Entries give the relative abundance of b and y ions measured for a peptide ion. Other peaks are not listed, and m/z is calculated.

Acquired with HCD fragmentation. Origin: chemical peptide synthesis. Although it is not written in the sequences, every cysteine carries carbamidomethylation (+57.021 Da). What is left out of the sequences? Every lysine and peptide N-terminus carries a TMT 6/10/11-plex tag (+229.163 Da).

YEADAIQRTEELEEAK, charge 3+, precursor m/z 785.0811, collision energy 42
376.276 49 y1
393.234 34 b1
447.313 44 y2
522.276 37 b2
576.355 26 y3
588.814 4 b8^2
593.313 14 b3
667.362 2 y9^2
703.859 5 b10^2
705.398 18 y4
708.340 100 b4
768.381 8 b11^2
779.377 64 b5
818.482 12 y5
823.452 12 y12^2
889.444 3 b13^2
892.461 24 b6
947.525 6 y6
981.005 2 y15^2
1020.520 7 b7
1177.615 7 y8

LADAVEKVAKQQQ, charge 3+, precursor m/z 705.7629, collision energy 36
147.076 10 y1
343.254 52 b1
403.194 3 y3
414.291 23 b2
529.318 100 b3
593.366 39 b7^2
600.355 26 b4
642.900 29 b8^2
644.411 35 y7^2
678.419 19 b9^2
699.424 23 b5
708.932 19 y8^2
758.467 10 y9^2
760.451 23 y4
793.985 61 y10^2
828.466 16 b6
831.489 35 y5
851.499 16 y11^2
857.048 6 b10^2
887.017 29 y12^2
930.557 16 y6
1185.724 3 b7
1284.793 3 b8

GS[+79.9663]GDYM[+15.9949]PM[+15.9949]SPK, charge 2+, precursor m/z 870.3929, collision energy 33
287.192 14 b1
376.276 15 y1
402.728 1 y5^2
454.190 31 b2
473.328 100 y2
511.211 3 b3
560.361 29 y3
626.238 54 b4
707.396 2 y4
804.449 61 y5
936.337 25 b6
951.484 4 y6
1114.547 8 y7
1286.596 4 y9